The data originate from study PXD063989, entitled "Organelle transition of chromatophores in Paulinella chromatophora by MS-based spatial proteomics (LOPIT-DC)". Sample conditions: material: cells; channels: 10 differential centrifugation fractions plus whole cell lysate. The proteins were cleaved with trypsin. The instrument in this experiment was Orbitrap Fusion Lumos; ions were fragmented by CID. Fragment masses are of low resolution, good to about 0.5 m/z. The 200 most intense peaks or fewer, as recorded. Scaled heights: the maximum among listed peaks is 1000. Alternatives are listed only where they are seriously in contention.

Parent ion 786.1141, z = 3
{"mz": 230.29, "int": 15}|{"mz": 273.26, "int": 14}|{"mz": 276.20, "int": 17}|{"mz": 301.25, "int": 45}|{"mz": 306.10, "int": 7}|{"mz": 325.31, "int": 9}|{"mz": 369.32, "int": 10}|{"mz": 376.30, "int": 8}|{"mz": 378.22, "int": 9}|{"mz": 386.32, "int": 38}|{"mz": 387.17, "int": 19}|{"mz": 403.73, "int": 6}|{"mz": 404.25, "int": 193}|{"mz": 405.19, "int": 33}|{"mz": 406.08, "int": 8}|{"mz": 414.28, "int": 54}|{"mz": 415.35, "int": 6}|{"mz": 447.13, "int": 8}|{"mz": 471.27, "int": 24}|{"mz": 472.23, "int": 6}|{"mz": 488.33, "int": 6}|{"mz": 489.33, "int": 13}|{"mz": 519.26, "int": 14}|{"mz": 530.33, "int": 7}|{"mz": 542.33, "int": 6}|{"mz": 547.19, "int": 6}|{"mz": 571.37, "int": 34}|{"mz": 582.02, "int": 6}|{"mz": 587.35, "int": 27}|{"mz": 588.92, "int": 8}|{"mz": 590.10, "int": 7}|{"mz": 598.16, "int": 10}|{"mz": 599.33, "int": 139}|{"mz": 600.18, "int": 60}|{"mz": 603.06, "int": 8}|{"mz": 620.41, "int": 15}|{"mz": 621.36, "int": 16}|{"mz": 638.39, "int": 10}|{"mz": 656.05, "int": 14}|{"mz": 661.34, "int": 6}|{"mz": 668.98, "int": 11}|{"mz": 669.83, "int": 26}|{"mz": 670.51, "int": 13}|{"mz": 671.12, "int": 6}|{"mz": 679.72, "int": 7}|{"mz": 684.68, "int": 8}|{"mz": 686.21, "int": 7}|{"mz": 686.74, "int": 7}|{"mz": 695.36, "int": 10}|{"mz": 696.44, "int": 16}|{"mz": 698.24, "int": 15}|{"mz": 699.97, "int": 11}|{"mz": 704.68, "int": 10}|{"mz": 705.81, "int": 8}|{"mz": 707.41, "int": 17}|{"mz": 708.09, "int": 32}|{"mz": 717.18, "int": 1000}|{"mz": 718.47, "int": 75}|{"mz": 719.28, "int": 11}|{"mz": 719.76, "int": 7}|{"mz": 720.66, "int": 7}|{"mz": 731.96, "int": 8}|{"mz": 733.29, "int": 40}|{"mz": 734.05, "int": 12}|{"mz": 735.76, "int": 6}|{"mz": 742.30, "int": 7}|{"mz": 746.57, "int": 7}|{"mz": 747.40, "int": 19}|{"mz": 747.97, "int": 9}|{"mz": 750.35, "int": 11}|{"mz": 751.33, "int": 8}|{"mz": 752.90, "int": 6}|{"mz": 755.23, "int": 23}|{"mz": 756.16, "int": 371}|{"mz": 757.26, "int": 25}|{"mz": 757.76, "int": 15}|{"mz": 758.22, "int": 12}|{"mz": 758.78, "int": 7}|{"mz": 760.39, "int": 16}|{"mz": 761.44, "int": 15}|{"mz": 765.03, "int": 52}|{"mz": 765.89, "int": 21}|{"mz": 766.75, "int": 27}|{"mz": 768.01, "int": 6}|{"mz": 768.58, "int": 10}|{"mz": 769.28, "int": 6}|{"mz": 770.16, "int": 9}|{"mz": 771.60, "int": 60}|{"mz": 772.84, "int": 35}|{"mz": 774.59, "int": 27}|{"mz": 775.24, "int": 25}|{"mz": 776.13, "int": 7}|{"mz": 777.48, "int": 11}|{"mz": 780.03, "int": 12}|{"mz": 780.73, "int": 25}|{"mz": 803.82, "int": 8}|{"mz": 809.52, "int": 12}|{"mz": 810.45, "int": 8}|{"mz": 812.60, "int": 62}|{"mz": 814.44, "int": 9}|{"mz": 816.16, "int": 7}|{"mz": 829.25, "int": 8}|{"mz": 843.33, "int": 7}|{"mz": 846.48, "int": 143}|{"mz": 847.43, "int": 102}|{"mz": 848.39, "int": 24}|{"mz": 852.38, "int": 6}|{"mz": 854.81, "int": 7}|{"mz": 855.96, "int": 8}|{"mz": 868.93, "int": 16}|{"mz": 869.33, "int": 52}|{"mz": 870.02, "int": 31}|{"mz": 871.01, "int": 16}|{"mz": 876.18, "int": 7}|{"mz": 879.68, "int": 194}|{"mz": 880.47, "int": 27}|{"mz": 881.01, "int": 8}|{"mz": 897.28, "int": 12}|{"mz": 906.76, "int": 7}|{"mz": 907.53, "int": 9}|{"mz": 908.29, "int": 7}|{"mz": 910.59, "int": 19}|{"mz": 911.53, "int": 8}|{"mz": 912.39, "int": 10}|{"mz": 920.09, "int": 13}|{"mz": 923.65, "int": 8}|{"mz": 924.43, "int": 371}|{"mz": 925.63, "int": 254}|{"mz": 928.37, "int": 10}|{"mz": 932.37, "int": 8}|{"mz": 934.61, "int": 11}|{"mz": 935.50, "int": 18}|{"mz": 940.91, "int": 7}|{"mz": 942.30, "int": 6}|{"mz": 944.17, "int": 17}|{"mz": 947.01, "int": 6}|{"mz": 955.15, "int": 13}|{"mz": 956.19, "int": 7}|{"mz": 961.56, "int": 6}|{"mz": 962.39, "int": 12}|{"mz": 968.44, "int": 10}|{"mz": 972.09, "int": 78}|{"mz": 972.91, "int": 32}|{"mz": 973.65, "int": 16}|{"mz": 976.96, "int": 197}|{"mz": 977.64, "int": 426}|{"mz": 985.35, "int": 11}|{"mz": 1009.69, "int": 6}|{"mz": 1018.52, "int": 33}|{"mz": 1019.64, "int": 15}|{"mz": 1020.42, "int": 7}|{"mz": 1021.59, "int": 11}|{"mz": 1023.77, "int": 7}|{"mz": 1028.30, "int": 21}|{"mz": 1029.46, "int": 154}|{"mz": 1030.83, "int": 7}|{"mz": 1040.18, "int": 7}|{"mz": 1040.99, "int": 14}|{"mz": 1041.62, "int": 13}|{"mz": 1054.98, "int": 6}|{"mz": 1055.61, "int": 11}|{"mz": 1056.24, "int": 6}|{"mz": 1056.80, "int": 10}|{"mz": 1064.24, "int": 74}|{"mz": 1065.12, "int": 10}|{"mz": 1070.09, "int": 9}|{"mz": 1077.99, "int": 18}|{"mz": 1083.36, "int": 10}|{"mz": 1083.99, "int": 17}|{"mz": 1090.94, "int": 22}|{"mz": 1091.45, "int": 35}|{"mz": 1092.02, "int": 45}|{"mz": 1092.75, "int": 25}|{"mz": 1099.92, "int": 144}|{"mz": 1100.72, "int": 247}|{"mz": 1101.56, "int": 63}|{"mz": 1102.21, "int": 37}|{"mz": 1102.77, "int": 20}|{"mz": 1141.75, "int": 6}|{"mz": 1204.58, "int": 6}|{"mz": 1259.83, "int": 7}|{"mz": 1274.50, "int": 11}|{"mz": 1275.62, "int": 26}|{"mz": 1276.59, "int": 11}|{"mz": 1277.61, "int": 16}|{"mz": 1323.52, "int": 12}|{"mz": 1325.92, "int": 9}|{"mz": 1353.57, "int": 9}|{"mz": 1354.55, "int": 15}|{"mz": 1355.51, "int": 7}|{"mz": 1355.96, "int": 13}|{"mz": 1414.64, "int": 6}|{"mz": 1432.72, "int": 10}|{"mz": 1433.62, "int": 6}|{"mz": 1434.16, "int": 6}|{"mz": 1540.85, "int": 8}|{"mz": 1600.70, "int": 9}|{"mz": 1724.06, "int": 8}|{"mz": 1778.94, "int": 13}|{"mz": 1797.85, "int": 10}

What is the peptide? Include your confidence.
(+229.16)-ALGQPIDGK(+229.16)GDIITDQTR, 0.99

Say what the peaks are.
y_11^2 = 717.18; b_11^2 = 756.16; b_7 = 924.43; b_15^2 = 976.96; y_14^2 = 879.68; y_3 = 404.25; y_7 = 846.48; b_4 = 599.33; y_16^2 = 972.09; b_12^2 = 812.60; b_4 M+1 = 600.18; b_2 = 414.28; b_1 = 301.25; y_6 = 733.29; a_2 = 386.32; a_4 = 571.37; y_3 M+1 = 405.19; y_9 = 1018.52; y_11-H2O^2 = 708.09; y_12^2 = 774.59; b_9^2 = 669.83; b_3 = 471.27; y_9 M+1 = 1019.64; b_2 M+1 = 415.35; b_3 M+1 = 472.23

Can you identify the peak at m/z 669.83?
m/z 669.83 is assigned as b_9^2, that is, the first 9 residues (ALGQPIDGK), charge 2+.